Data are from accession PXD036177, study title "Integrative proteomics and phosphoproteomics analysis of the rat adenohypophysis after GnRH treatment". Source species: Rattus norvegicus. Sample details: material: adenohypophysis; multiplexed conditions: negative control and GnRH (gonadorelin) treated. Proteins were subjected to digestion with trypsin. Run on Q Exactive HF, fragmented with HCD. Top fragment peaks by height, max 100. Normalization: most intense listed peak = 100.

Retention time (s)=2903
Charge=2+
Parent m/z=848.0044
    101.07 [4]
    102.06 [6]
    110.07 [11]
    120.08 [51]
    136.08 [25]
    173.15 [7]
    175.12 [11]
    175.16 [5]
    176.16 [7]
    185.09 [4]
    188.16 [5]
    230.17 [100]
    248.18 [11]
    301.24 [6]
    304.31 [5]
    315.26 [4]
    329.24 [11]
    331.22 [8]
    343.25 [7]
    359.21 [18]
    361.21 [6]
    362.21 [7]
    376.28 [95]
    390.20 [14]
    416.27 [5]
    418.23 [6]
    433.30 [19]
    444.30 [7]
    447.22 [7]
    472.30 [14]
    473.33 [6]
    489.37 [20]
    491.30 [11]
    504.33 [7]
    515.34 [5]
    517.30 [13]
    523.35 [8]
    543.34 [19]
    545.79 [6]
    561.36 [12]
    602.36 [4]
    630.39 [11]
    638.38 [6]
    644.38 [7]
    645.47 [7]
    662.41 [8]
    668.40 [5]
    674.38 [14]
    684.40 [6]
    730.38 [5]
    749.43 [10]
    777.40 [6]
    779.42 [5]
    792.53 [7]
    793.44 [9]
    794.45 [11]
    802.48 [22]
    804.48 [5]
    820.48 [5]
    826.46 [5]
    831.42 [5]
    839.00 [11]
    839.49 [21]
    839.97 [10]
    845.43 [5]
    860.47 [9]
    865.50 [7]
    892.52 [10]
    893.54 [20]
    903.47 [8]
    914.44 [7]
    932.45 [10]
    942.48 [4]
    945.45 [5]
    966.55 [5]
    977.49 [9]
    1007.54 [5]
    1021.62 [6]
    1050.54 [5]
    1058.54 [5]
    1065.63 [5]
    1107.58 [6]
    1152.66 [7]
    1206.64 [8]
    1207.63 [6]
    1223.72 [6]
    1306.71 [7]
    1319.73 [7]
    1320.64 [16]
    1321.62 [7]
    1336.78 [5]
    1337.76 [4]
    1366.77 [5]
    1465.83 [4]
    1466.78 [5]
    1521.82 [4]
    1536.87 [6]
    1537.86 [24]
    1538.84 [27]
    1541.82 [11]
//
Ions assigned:
101.07  imm Q
102.06  imm E
120.08  imm F
230.17  whole tag
331.22  a1
359.21  b1
376.28  y1
444.30  a2
472.30  b2
489.37  y2
515.34  a3
543.34  b3
674.38  b4
792.53  y5
839.00  precursor-H2O²⁺
839.49  precursor-NH3²⁺
903.47  b6
1021.62  y7
1050.54  b7
1107.58  b8
1152.66  y8
1206.64  b9
1223.72  y9
1319.73  b10
1336.78  y10
Putative peptide: [TMT6plex]-ELAMQTFGVLK[TMT6plex], secure, 99%
Modifications: a TMT 6/10/11-plex tag on the N-terminus and a TMT 6/10/11-plex tag on K11; Chemical formula: C72[13C]8H133N15[15N]2O20S; Error: +5.9 ppm; Matched intensity: 42%; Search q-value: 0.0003; Protein match: ATP-dependent RNA helicase (Ddx18, Q5XHY0); Protein's organism: Rattus norvegicus; Neutral mass: 1693.994 Da; Residues whose order the peaks leave open: Q5-T6